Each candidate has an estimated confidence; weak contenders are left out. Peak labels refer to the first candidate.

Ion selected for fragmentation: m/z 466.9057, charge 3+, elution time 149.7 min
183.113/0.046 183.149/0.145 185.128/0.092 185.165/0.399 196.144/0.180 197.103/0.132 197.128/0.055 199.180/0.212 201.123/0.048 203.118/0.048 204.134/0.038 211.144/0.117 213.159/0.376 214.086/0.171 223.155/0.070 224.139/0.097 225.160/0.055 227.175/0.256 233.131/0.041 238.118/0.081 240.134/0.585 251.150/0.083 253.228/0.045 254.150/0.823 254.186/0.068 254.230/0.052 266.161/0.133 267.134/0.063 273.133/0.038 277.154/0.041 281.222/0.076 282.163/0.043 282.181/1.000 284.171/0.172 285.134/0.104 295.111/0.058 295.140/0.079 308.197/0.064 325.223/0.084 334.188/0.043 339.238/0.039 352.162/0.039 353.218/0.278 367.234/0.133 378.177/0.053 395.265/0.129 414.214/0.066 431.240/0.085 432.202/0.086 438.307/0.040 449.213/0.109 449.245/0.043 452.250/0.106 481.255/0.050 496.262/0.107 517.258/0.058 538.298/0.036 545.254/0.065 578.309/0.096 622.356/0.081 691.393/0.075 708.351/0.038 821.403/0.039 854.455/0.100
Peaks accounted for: 266.161: y2-H2O, 273.133: b4++, 284.171: y2, 295.111: b2, 414.214: y3-NH3, 431.240: y3, 481.255: b4-CH4SO, 496.262: y7++, 517.258: a4, 545.254: b4, 578.309: y4, 691.393: y5, 821.403: b6, 854.455: y6
Proposed peptide: FM[+15.9949]LHYLFFHK
Probability correct: 0.90
Mods: oxidation on M2 | Precursor mass error: -0.1 ppm | Matched intensity: 14% | Cleavages seen: 7 of 9 | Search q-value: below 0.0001 | Protein: Sulfide-quinone reductase, putative (CT0117, Q8KG51) | Protein positions: 464-473 | Measured neutral mass: 1397.695 Da

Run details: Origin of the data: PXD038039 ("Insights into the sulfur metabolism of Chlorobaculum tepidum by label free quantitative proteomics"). Origin (species): Chlorobaculum tepidum TLS. Sample details: material: whole cell lysate; time: 20 hours post incubation. Enzyme used for proteolysis: trypsin. Which fragmentation method? HCD.